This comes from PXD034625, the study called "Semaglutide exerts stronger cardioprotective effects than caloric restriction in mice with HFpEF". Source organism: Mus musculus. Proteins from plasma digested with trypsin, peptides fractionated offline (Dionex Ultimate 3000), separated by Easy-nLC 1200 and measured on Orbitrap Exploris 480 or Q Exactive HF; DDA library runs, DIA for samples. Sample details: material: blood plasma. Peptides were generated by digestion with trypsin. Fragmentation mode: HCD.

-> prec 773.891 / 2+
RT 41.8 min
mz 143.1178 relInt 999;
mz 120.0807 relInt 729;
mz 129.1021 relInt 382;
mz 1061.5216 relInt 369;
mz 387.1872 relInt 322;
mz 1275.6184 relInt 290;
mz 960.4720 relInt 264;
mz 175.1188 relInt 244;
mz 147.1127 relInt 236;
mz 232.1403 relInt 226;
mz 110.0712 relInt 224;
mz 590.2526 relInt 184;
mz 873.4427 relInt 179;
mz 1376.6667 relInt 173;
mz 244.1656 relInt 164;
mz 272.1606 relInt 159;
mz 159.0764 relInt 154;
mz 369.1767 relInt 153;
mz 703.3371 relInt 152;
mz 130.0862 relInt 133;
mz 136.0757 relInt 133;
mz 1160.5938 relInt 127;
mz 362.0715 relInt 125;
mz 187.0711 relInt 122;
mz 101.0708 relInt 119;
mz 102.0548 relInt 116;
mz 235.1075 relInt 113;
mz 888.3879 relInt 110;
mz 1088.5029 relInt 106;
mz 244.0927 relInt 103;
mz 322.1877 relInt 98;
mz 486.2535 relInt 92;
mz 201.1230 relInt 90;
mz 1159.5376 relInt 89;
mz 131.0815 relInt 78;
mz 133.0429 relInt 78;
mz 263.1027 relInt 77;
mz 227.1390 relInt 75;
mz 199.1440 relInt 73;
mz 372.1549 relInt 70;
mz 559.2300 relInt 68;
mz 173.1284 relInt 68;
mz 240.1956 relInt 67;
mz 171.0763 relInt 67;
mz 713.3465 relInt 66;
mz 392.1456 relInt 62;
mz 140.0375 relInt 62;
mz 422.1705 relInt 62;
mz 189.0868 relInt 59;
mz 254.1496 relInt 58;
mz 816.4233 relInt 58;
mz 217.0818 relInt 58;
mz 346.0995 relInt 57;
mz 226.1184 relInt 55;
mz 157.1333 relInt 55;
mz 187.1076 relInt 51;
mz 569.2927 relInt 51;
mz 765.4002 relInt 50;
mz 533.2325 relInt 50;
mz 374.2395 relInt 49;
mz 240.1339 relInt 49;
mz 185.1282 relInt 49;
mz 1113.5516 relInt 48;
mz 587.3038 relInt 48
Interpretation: [Carbamidomethyl]-ITDVTSGLLGGEDGR [likely]
Neutral mass: 1545.767 Da
Peaks accounted for:
102.0548 → imm. E
143.1178 → a1
159.0764 → internal GE-CO
171.0763 → internal TS-H2O
173.1284 → internal VT-CO
175.1188 → y1
187.0711 → internal GE
189.0868 → internal TS
201.1230 → internal VT
217.0818 → internal TD
232.1403 → y2
244.0927 → internal GGE
244.1656 → a2
254.1496 → b2-H2O
272.1606 → b2
369.1767 → b3-H2O
387.1872 → b3
486.2535 → b4
533.2325 → y5
569.2927 → b5-H2O
587.3038 → b5
590.2526 → y6
703.3371 → y7
713.3465 → b7-H2O
816.4233 → y8
873.4427 → y9
960.4720 → y10
1061.5216 → y11
1160.5938 → y12
1275.6184 → y13
1376.6667 → y14